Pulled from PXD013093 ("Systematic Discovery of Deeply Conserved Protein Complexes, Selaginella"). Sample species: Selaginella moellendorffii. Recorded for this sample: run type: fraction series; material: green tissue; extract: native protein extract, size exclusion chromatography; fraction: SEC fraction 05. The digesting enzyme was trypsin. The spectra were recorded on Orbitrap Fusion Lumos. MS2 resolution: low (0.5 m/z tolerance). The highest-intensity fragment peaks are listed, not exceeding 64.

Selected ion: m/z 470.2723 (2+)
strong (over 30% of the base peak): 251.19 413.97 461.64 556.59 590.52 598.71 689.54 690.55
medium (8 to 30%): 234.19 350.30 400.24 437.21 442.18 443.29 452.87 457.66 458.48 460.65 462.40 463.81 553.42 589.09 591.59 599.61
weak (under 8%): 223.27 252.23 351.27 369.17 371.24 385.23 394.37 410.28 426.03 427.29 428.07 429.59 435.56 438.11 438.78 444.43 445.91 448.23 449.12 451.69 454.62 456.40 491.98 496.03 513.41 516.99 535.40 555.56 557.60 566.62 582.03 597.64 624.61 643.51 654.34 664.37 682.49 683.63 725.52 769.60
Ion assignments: 223.27 (a2); 251.19 (b2); 350.30 (b3); 351.27 (b3 M+1); 413.97 (y7(2+)); 437.21 (b4); 438.11 (b4 M+1); 461.64 (p-18(2+)); 590.52 (y5); 591.59 (y5 M+1); 689.54 (y6); 690.55 (y6 M+1)
Candidates, best first:
  LHVSQLSR (very likely)
Calculated monoisotopic mass: 938.5298 Da
Precursor error: +0.3 ppm
Intensity explained: 49%
Cleavages seen: 4 of 7
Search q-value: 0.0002
Observed mass: 938.530 Da
Order not shown by the fragments: Q5-R8